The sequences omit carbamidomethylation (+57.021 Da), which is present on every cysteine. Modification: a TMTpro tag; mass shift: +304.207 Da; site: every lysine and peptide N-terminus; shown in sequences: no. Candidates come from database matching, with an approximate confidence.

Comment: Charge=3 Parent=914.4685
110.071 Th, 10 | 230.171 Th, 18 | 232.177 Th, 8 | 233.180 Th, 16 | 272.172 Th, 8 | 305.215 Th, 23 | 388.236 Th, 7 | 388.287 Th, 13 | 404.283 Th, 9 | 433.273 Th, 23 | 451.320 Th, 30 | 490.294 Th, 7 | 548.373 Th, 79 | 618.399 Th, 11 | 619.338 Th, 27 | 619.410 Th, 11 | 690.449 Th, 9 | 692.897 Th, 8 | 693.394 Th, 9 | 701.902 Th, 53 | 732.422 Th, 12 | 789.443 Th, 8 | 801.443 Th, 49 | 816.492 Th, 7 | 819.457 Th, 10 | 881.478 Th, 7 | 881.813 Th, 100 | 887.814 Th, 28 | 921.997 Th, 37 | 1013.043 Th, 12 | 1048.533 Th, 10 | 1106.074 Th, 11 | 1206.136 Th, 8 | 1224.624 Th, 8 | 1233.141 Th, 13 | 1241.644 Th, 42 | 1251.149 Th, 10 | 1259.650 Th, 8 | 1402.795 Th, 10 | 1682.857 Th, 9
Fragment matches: 305.215 is whole tag, 433.273 is b(1), 451.320 is y(1), 490.294 is b(2), 548.373 is y(2), 619.338 is b(3), 619.410 is y(3), 690.449 is y(4), 692.897 is y(10)-H2O²⁺, 693.394 is y(10)-NH3²⁺, 701.902 is y(10)²⁺, 732.422 is b(4), 801.443 is b(5)-H3PO4, 881.813 is prec-H3PO4³⁺, 921.997 is y(14)²⁺, 1013.043 is y(16)-H3PO4²⁺, 1048.533 is b(17)-H3PO4²⁺, 1106.074 is y(18)-H3PO4²⁺, 1241.644 is b(9)-H3PO4, 1402.795 is y(10)
First choice: QGELS[+79.9663]PVEDQREGLEAAPK, 99%
Share of listed intensity explained: 72%
Protein's organism: Homo sapiens

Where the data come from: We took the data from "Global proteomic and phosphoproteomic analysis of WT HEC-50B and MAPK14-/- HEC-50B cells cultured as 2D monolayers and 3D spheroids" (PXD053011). Sample: Homo sapiens. Digestion was done with trypsin. Mass spectrometer: Orbitrap Exploris 480. Fragmentation method: HCD.